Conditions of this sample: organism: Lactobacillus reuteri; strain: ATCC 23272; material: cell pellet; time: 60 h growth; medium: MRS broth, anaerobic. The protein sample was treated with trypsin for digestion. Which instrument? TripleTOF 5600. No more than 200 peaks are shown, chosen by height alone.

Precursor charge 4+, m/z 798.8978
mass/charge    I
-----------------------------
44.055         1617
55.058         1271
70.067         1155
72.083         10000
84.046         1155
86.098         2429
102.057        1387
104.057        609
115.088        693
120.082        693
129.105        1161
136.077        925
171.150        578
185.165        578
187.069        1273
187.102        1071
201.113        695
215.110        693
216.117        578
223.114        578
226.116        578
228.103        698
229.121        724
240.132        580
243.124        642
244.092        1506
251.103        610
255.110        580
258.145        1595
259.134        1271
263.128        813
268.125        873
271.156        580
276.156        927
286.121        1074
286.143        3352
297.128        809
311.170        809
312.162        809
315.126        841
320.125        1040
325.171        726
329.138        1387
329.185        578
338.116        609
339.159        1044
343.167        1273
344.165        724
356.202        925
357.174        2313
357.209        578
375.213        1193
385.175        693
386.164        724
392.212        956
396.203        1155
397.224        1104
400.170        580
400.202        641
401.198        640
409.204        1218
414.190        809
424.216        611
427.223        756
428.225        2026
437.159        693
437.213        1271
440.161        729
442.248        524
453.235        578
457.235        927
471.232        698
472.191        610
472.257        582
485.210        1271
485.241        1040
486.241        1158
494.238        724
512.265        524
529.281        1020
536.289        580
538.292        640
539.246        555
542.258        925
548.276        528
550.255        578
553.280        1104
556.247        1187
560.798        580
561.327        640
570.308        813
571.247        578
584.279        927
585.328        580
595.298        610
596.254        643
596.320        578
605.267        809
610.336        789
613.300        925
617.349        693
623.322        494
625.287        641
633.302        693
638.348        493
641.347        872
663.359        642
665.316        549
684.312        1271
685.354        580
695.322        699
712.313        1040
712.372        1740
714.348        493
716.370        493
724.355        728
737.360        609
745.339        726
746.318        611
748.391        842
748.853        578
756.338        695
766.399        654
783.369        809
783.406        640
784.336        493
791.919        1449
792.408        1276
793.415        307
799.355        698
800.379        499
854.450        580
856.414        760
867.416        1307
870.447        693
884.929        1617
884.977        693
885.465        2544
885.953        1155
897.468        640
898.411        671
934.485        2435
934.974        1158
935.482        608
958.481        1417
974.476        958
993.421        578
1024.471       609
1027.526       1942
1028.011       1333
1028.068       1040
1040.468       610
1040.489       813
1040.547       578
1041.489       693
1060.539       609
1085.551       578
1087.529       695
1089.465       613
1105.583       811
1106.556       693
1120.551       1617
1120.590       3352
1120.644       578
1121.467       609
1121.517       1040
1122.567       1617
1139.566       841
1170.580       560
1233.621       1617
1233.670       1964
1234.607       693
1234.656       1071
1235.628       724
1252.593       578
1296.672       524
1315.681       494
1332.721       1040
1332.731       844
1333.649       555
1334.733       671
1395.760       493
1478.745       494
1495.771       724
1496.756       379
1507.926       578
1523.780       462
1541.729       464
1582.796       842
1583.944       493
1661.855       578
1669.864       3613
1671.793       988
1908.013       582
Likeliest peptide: AAVDAGVQAAEGVGEVVSSYVIPRPHEEVEK - 99%
Monoisotopic mass: 3191.6099 Da; Mass error: -15.0 ppm; Intensity explained: 46%; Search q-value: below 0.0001; Protein match: Microcompartments protein (Lreu_1741, A5VMA6); Protein positions: 55-85; Protein's organism: Limosilactobacillus reuteri; Observed mass: 3191.562 Da; Residues the ladder does not order: A1-D4, G14-E15, P25-H26, E30-K31
Peak assignments: immonium P (70.07) | immonium V (72.08) | immonium E-18 (84.05) | immonium L/I (86.10) | immonium E (102.06) | a2 (115.09) | y1-18 (129.11) | immonium Y (136.08) | internal-DA (187.07) | internal-EV (229.12) | internal-DAG (244.09) | internal-SY (251.10) | y2-18 (258.15) | y2-17 (259.13) | y2 (276.16) | internal-AVD (286.14) | a4 (329.19) | b4-18 (339.16) | b4 (357.17) | y3-18 (357.21) | y3 (375.21) | b5 (428.23) | a6 (457.24) | b6 (485.24) | y4-18 (486.24) | y8^2 (512.27) | y9^2 (560.80) | b7 (584.28) | y10^2 (617.35) | y16^3 (623.32) | y5 (633.30) | y18^3 (685.35) | b8-17 (695.32) | b8 (712.37) | y20^3 (737.36) | y12^2 (748.39) | b9-17 (766.40) | b9 (783.37) | y13^2 (791.92) | y13^2 isotope (792.41) | b10 (854.45) | y7 (867.42) | y24^3 (870.45) | y15^2 (884.98) | y16^2 (934.49) | y16^2 isotope (934.97) | y16^2 2nd isotope (935.48) | y18^2 (1027.53) | y18^2 isotope (1028.01) | b12 (1040.49) | b12 isotope (1041.49) | y20^2 (1105.58) | y9 (1120.59) | b13-18 (1121.52) | b13-17 (1122.57) | b13 (1139.57) | y10 (1233.67) | y10 isotope (1234.66) | y24-17^2 (1296.67) | y11-17 (1315.68) | y11 (1332.73) | y12-17 (1478.75) | y12 (1495.77) | y12 isotope (1496.76) | b17 (1523.78) | y13 (1582.80) | y14 (1669.86)